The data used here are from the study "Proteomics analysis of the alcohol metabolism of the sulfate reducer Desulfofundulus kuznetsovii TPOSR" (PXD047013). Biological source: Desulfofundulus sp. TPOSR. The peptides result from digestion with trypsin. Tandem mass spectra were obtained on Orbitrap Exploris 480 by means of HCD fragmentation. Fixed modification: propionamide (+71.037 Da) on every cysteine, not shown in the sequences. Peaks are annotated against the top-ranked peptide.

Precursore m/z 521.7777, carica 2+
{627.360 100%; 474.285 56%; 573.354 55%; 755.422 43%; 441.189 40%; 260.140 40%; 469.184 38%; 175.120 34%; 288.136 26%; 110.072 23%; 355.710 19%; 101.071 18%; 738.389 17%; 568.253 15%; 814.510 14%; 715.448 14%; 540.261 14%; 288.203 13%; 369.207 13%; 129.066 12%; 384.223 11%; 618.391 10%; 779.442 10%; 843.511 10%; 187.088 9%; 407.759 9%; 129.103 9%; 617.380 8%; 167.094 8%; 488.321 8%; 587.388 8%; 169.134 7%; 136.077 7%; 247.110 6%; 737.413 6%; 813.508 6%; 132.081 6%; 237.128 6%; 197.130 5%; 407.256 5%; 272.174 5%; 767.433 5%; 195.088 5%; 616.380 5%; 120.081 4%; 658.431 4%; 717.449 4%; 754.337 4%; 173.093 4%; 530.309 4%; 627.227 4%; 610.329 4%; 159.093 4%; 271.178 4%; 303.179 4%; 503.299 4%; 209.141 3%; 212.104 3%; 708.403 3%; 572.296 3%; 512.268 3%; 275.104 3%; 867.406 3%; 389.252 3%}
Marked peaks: y1+ at 175.12, y2+ at 303.18, y4+ at 530.31, y5+ at 627.36, y6+ at 755.42, b2+ at 288.14, y5-NH3+ at 610.33, y6-NH3+ at 738.39, a2+ at 260.14, immonium Q at 101.07, immonium W at 159.09
Interpretation: TWQPNLQR
Confidence: very strong
Elemental formula: C46H71N15O13
Mass error: +5.0 ppm
Measured neutral mass: 1041.541 Da
Residues whose order the peaks leave open: T1-W2, N5-L6